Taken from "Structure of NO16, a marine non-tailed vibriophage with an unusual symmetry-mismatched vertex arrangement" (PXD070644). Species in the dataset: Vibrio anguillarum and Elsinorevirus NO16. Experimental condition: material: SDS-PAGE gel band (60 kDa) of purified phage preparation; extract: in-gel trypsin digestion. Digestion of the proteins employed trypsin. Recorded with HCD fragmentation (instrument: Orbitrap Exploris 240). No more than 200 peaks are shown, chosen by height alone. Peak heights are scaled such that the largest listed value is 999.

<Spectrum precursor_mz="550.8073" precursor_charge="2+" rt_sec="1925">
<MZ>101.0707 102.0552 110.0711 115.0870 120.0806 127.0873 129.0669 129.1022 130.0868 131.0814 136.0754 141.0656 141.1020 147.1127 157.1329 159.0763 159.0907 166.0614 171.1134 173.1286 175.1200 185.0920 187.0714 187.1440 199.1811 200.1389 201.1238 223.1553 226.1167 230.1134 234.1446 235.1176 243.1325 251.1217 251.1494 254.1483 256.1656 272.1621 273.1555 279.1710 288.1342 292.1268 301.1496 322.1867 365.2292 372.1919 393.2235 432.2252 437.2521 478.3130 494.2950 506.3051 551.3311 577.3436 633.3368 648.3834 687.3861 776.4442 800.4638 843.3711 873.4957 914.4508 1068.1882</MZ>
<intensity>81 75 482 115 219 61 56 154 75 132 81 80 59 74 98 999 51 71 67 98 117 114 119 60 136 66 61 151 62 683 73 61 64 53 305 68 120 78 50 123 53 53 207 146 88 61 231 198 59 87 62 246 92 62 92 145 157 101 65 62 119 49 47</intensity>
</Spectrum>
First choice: TGAAIAAIHIY (confidence 99%)
Modifications: none
Formula: C51H81N13O14
From protein: Viral coat protein P2 N-terminal domain-containing protein (EAY07_15855, A0AAW4ARE3)
Species: Vibrio anguillarum
Order not fixed by the main ion series: T1-G2, A6-I8, H9-Y11
Labelled peaks: {"110.0711": "imm. H", "131.0814": "a2", "136.0754": "imm. Y", "141.0656": "b2-H2O", "159.0763": "b2", "230.1134": "b3", "256.1656": "int. AAI", "273.1555": "a4", "301.1496": "b4", "322.1867": "int. AIH", "393.2235": "int. AAIH", "432.2252": "y3", "687.3861": "y6", "800.4638": "y7"}